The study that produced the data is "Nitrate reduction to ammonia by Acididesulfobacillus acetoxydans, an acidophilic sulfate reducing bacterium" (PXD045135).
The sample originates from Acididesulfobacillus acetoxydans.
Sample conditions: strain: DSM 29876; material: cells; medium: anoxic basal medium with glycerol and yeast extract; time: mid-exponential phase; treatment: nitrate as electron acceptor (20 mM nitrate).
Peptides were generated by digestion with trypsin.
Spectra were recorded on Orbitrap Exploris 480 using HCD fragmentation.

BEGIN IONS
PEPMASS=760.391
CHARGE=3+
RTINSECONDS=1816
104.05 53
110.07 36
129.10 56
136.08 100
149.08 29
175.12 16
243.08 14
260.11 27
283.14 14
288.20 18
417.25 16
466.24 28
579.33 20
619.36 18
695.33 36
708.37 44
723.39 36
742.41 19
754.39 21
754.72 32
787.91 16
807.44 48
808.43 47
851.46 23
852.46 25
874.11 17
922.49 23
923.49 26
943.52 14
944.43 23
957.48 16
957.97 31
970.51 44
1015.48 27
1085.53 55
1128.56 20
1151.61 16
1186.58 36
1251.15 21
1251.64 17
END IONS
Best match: ERVIDESDALTNKLYDEIR (0.90)
Modified residues: none; Share of listed intensity explained: 32%; Bonds covered: 8 of 18; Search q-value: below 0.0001; From protein: Universal stress protein UspA-like protein (DEACI_0472, A0A8S0VVN4); Stretches of unproven order: E1-D8, T11-K13, Y15-D16
Annotated peaks: {"175.12": "y1", "288.20": "y2", "417.25": "y3", "695.33": "y5", "808.43": "y6", "1151.61": "y9", "944.43": "b8", "1015.48": "b9", "1128.56": "b10", "754.39": "parent-18^3", "754.72": "parent-17^3", "136.08": "immonium Y"}
Probable second peptide in the scan: LGYTDYVELGYAR [z=2] - y4 466.24, y5 579.33, y6 708.37, y7 807.44, y8 970.51, y9 1085.53, y10 1186.58